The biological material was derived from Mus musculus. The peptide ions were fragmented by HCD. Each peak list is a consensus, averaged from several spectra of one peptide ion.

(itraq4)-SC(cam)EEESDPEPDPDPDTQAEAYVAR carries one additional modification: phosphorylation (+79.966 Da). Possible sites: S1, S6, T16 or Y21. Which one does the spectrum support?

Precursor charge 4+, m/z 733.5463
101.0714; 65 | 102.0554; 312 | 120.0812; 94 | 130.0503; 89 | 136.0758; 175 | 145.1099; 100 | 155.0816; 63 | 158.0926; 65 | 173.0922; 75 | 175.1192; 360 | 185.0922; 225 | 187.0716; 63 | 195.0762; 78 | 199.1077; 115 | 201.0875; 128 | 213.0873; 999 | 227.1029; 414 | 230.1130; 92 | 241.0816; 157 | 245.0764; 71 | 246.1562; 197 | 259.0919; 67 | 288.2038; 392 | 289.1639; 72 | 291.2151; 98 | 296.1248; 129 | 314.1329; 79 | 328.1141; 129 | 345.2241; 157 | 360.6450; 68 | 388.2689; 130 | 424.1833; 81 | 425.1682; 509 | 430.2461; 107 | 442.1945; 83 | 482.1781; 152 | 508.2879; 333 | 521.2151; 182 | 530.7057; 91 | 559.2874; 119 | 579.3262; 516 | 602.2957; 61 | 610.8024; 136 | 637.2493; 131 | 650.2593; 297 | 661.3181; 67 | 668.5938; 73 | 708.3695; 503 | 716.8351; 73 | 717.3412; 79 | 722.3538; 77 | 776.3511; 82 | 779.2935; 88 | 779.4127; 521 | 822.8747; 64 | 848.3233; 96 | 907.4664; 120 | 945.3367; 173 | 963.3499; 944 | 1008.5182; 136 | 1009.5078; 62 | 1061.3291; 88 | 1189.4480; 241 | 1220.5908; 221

When tested against b3 at 521.2151, b4 at 650.2593 and b5 at 779.2935, the placement at S6 holds and the placement at S1 does not. Supporting ion data: y11^2+ at 610.8024, y9 at 1008.5182 and y11 at 1220.5908. Fit: S6, not T16. With the modification on S6 there is a fit to y5 at 579.3262, y6 at 708.3695 and y7 at 779.4127; with it on Y21 there is not. The peptide is (itraq4)-SC(cam)EEES(ph)DPEPDPDPDTQAEAYVAR; the site is S6.

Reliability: almost certain
Assigned peaks: 175.1192 is y1, 246.1562 is y2, 345.2241 is y3, 508.2879 is y4, 579.3262 is y5, 708.3695 is y6, 779.4127 is y7, 907.4664 is y8, 1008.5182 is y9, 1220.5908 is y11, 610.8024 is y11^2+, 716.8351 is y13^2+, 822.8747 is y15^2+, 521.2151 is b3, 650.2593 is b4, 779.2935 is b5, 1061.3291 is b7, 158.0926 is y1-NH3, 848.3233 is b6-H3PO4, 963.3499 is b7-H3PO4, 1189.4480 is b9-H3PO4, 173.0922 is internal AE-CO, 185.0922 is internal DP-CO, 199.1077 is internal PE-CO, 201.0875 is internal AE, 213.0873 is internal DP, 227.1029 is internal PE, 230.1130 is internal TQ, 241.0816 is internal EE-H2O, 259.0919 is internal EE, 296.1248 is internal PDT-H2O, 314.1329 is internal PDT, 328.1141 is internal DPD, 425.1682 is internal PDPD, 442.1945 is internal PDTQ, 637.2493 is internal PDPDPD, 101.0714 is imm(Q), 102.0554 is imm(E), 136.0758 is imm(Y), 145.1099 is whole tag, 717.3412 is y13^2+ 13C, 1009.5078 is y9 13C